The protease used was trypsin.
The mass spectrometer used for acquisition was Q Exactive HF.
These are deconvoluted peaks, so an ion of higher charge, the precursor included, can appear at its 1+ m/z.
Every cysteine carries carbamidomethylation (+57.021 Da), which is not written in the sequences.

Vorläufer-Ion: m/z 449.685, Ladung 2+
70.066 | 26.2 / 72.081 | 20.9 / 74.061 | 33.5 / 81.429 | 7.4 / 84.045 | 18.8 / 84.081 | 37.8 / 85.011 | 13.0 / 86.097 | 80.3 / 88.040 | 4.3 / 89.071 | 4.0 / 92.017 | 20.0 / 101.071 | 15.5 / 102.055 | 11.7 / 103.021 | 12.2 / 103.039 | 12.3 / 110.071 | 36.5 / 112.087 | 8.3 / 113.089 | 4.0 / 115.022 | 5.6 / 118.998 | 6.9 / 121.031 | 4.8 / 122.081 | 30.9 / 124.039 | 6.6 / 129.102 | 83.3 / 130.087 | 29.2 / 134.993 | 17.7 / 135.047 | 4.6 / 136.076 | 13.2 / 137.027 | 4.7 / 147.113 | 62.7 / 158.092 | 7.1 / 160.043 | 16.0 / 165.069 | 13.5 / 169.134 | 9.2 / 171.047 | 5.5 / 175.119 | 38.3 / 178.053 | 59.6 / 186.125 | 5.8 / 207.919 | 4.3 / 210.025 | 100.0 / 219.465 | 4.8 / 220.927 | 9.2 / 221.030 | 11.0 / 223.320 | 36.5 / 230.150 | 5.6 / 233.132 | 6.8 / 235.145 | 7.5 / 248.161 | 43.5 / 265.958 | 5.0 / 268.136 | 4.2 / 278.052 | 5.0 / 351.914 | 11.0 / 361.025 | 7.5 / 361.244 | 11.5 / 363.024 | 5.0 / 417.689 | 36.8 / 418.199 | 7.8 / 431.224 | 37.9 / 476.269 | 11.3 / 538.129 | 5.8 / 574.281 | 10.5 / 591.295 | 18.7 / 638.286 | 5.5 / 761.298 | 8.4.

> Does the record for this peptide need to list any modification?
Yes. Modification entry: oxidation on M1.

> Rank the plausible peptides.
M(+15.99)CDDITK
How sure: confident

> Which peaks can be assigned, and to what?
147.11 = y1 +K; 248.16 = y2 +T; 361.24 = y3 +I; 476.27 = y4 +D; 591.30 = y5 +D; 538.13 = b4; 129.10 = y1-18; 130.09 = y1-17; 230.15 = y2-18; 574.28 = y5-17; 417.69 = p-64(2+); 74.06 = imm. T; 84.08 = imm. K-17; 86.10 = imm. L/I; 88.04 = imm. D

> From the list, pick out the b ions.
b4.

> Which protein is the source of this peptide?
ATP-dependent RNA helicase DBP2 (DBP2, P24783, Saccharomyces cerevisiae), residues 372 to 378.

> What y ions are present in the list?
y1, y2, y3, y4 and y5.